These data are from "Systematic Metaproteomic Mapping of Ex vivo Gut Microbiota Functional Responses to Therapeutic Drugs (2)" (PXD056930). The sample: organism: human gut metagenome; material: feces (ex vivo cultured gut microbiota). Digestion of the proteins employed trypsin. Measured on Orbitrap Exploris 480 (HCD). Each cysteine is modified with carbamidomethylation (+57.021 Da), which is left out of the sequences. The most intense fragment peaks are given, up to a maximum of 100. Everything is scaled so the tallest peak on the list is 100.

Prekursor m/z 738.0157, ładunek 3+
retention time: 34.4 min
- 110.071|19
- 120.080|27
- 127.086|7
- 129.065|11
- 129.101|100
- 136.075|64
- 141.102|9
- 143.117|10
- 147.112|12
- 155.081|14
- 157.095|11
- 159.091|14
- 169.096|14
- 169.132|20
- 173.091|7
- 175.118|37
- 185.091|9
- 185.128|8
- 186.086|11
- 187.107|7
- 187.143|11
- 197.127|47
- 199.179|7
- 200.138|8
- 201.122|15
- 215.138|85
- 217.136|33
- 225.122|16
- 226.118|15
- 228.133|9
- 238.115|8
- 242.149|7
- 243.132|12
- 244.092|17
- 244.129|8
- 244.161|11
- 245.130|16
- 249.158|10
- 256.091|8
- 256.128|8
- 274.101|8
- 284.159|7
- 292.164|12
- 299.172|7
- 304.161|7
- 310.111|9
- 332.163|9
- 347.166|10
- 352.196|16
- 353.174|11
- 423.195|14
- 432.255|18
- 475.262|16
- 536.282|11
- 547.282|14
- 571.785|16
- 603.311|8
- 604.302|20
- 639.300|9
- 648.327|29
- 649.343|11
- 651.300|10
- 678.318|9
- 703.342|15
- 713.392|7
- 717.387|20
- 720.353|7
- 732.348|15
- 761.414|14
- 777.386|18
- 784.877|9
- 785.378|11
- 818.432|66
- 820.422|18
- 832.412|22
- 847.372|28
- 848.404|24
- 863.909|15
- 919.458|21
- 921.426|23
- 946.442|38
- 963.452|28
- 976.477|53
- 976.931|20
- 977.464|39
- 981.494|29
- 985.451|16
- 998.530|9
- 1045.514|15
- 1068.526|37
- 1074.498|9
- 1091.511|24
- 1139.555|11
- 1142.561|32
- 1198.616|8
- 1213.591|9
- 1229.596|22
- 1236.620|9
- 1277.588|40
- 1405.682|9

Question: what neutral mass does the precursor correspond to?
The expression (m/z − 1.00728) × 3 evaluates to 2211.025 Da.

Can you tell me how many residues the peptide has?
18 residues long.

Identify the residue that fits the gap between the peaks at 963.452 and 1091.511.
The residue matching the gap of 128.059 is glutamine (Q), residue mass 128.059.

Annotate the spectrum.
136.075 is Y immonium; 159.091 is W immonium; 175.118 is y1+; 215.138 is a2+; 225.122 is b2-H2O+; 243.132 is b2+; 256.091 is internal DSA-H2O; 274.101 is internal DSA; 347.166 is y3+; 475.262 is y4+; 604.302 is y5+; 639.300 is y10++; 703.342 is y11++; 717.387 is y6+; 784.877 is y12++; 785.378 is y12++ isotope; 832.412 is y7+; 863.909 is y14++; 921.426 is y15++; 963.452 is y8+; 976.931 is y16-NH3++; 985.451 is y16++; 1091.511 is y9+; 1277.588 is y10+; 1405.682 is y11+

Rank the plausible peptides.
EIQDSAYKWQMDIEKGDR
ID confidence: almost certain, 99%
Could also be: -
Probable co-eluting peptide: TLHPDNVAAGPASYGLTDSLGR/3 at m/z 738.04, with 352.196 is b3+; 432.255 is y4+; 547.282 is y5+; 648.327 is y6+; 678.318 is b6+; 761.414 is y7+; 777.386 is b7+; 818.432 is y8+; 919.458 is b9+; 976.477 is b10+; 981.494 is y9+; 1068.526 is y10+; 1236.620 is y12+